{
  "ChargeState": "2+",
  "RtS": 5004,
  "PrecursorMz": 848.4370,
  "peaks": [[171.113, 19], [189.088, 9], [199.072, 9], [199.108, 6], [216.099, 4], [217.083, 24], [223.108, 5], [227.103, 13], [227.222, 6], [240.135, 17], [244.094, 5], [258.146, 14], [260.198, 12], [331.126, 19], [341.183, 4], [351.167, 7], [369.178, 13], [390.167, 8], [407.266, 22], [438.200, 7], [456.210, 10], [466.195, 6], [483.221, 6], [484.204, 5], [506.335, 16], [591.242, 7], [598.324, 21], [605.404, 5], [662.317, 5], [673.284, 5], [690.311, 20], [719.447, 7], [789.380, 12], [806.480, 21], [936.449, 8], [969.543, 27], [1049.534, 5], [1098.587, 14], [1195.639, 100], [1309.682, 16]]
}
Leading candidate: no peptide assigned
Neutral mass: 1694.859 Da

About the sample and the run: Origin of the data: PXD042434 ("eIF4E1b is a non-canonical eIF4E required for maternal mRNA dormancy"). The sample analysed here came from Danio rerio. Enzymatic digestion was performed using trypsin. Peptide fragmentation: HCD.